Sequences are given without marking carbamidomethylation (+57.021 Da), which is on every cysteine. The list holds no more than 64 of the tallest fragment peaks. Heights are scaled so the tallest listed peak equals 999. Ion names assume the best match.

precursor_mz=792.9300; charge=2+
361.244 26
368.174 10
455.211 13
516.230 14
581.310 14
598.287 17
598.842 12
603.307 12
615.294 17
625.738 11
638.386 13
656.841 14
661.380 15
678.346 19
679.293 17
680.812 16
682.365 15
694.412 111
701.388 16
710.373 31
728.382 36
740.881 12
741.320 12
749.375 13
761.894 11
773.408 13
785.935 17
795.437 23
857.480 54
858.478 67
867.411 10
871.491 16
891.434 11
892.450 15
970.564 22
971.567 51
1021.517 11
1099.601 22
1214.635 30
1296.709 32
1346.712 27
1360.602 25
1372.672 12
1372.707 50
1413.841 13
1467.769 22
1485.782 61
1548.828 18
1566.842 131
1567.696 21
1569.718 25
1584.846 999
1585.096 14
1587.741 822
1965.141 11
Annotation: y2 at 361.244 | b6 at 615.294 | y11-NH3(2+) at 678.346 | y5 at 694.412 | b7-H2O at 710.373 | b7 at 728.382 | y6 at 857.480 | b8 at 891.434 | y7 at 970.564 | y8 at 1099.601 | y9 at 1214.635 | y11 at 1372.707 | y12-H2O at 1467.769 | y12 at 1485.782 | p at 1584.846
Sequence: VLGTDELYGYLK[+86.0368]K
ID confidence: very likely
Calculated monoisotopic mass: 1583.8447 Da
Cleavages seen: 8 of 12
Precursor neutral mass: 1583.845 Da
Order taken from the database: G3-T4, G9-L11, K12-K13

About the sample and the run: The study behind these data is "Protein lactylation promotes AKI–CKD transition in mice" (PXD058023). Origin (species): Mus musculus. The sample: material: kidney. Protease for the digest: trypsin. Data were collected on timsTOF Pro. Processing: isotope clusters collapsed and converted to charge 1; other peaks left as measured.